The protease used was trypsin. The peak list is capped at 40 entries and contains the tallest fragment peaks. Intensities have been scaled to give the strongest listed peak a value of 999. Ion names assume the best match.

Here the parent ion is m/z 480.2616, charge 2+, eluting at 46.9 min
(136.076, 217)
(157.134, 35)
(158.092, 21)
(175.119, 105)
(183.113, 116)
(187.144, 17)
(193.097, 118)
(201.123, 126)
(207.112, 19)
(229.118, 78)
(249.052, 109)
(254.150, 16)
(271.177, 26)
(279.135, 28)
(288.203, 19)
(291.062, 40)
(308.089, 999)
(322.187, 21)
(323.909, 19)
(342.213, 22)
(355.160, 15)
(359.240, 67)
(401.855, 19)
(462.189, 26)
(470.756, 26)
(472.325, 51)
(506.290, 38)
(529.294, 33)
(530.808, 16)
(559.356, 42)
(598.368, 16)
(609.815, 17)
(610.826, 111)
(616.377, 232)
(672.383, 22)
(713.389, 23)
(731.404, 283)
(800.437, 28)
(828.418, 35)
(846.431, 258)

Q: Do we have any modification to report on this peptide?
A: No modification to report.

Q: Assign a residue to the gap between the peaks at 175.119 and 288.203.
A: They sit 113.084 apart, and that matches leucine or isoleucine (L/I) (residue mass 113.084).

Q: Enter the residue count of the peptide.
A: It has 9 residues.

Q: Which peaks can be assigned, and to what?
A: y1 +R at 175.119; y2 +I at 288.203; y3 +A at 359.240; y4 +L at 472.325; y5 +S at 559.356; y6 +G at 616.377; y7 +D at 731.404; y8 +D at 846.431; b2 +LD at 229.118; y1-17 at 158.092; y2-17 at 271.177; y3-17 at 342.213; y6-18 at 598.368; y7-18 at 713.389; y8-18 at 828.418; a2 at 201.123

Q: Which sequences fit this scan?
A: LDDGSLAIR, 0.99

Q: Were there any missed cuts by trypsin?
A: Count: 0.

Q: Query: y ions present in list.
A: y1, y2, y3, y4, y5, y6, y7 and y8.